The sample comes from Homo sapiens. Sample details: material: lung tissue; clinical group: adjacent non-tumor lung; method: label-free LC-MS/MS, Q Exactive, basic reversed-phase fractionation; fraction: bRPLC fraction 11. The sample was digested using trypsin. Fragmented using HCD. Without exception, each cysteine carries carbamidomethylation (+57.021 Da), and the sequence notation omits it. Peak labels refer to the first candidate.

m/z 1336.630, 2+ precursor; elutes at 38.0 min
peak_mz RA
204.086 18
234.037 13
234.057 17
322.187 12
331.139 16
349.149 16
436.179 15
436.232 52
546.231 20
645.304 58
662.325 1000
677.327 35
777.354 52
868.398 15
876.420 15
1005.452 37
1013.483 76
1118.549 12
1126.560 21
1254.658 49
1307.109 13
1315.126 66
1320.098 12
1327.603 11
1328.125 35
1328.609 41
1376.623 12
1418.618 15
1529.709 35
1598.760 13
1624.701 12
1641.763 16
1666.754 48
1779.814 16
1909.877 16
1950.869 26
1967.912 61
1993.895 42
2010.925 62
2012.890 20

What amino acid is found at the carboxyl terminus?
R = arginine.

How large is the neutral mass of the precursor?
The neutral mass is 2671.245 Da, from (m/z − 1.00728) × 2.

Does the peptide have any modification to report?
Yes, modified as follows: carbamylation on the N-terminus.

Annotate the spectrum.
322.19	y2
331.14	b3-18
349.15	b3
436.18	b4
436.23	y3
546.23	b5-18
645.30	y5-17
662.33	y5
677.33	b6
777.35	y6
876.42	y7
1013.48	y8
1126.56	y9
1254.66	y10
1327.60	p-18^2
1328.13	p-17^2
1418.62	b12
1529.71	y12
1641.76	b14-18
1666.75	y13
1779.81	b15-17
1993.90	b17-17
2010.93	b17

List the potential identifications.
(+43.01)-GTFSQLSELHCDKLHVDPENFR
Confidence in the match: 99%
Other candidates: nothing close

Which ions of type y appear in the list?
y2, y3, y5, y6, y7, y8, y9, y10, y12 and y13.

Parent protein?
Hemoglobin subunit delta (HBD, P02042), residues 84 to 105.

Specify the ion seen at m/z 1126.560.
The ion observed at m/z 1126.560 is y9. It represents the last 9 residues (LHVDPENFR), charge 1+.

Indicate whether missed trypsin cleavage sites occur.
1, on the C-terminal side of K13.